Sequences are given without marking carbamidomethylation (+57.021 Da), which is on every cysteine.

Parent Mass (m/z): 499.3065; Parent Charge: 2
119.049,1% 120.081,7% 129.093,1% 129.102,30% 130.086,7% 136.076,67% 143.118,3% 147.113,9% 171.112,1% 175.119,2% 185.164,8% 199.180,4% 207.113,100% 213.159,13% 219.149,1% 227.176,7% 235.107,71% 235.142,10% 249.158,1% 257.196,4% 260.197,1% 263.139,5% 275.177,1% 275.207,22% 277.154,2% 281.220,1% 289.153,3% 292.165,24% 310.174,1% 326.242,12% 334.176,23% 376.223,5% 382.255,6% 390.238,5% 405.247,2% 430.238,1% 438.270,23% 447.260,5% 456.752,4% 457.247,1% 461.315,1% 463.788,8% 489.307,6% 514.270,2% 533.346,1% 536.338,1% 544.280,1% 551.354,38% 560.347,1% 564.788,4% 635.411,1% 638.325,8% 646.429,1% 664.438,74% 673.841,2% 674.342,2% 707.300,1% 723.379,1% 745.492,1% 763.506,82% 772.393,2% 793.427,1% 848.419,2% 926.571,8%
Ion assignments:
y1-18: 129.102
y1-17: 130.086
immonium Y: 136.076
y1: 147.113
VL-28 internal: 185.164
LL-28 internal: 199.180
a2: 207.113
VL internal: 213.159
LL internal: 227.176
b2: 235.107
YV-28 internal: 235.142
LY-28 internal: 249.158
y2-18: 257.196
YV internal: 263.139
y2: 275.207
LY internal: 277.154
YK internal: 292.165
VLL internal: 326.242
b3: 334.176
YVL internal: 376.223
y6(2+): 382.255
LLY internal: 390.238
LYK internal: 405.247
y3: 438.270
b4: 447.260
y7(2+): 463.788
YVLL internal: 489.307
y4-18: 533.346
y4: 551.354
b5: 560.347
y5: 664.438
y6: 763.506
y7: 926.571
Best match: AYVLLYKK
Match probability: 99%
Calculated monoisotopic mass: 996.6008 Da
Precursor mass error: -2.4 ppm
Share of listed intensity explained: 92%
Cleavages seen: 7 of 7
From protein: Ubiquitin carboxyl-terminal hydrolase 38 (USP38, Q8NB14)
Location: 941-948
Order not fixed by the main ion series: none

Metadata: organism=Homo sapiens. Acquired with HCD fragmentation.